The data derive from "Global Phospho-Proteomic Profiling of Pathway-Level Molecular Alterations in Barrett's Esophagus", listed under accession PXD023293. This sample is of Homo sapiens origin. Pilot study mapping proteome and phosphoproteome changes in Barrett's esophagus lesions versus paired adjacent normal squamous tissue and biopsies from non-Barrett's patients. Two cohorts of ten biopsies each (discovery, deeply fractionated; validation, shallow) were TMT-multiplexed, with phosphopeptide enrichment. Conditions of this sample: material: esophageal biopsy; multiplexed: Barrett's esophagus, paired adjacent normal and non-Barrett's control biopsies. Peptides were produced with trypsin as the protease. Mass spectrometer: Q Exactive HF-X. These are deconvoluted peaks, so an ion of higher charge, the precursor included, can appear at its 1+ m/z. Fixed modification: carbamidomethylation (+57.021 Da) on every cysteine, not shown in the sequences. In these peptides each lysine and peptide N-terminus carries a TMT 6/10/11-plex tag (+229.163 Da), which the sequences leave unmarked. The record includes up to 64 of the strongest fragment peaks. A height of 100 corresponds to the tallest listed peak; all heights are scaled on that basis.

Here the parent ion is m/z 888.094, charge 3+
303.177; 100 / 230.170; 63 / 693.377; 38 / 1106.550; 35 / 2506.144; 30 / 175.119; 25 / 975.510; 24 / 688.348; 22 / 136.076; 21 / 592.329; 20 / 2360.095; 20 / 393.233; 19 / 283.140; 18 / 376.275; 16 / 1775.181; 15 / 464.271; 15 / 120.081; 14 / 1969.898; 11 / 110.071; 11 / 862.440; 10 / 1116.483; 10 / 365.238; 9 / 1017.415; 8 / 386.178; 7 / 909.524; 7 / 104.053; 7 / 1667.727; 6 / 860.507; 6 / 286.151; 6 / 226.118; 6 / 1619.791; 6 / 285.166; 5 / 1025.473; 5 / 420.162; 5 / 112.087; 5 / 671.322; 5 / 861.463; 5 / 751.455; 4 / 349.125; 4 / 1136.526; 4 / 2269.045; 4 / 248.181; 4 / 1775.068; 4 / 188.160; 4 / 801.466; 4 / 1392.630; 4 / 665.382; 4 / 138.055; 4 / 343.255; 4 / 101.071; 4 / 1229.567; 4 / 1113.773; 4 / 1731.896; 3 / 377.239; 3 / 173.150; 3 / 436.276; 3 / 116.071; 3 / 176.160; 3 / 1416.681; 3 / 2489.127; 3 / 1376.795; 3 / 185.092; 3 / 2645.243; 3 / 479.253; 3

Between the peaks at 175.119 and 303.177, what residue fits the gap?
The step is 128.058; glutamine (Q) has residue mass 128.059 and matches it.

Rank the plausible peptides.
YAQTPANMFYIVACDNRDQR - very strong, 99%

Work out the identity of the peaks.
ion	m/z
imm(Q)	101.071
imm(M)	104.053
imm(R-NH3)	112.087
imm(F)	120.081
imm(Y)	136.076
y1+	175.119
tag ion	230.170
internal-PAN	283.140
y2-H2O+	285.166
y2-NH3+	286.151
y2+	303.177
a1+	365.238
internal-DNR	386.178
b1+	393.233
a2+	436.276
b2+	464.271
b3+	592.329
a4+	665.382
y5-NH3+	671.322
y5+	688.348
b4+	693.377
b6+	861.463
b7+	975.510
y8-NH3+	1017.415
b8+	1106.550
y9-NH3+	1116.483
y10-NH3+	1229.567
y11-NH3+	1392.630
b10+	1416.681
y16+	1969.898
b18+	2360.095

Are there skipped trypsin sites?
Uncut after R17; total 1.

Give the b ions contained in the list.
b1, b2, b3, b4, b6, b7, b8, b10 and b18.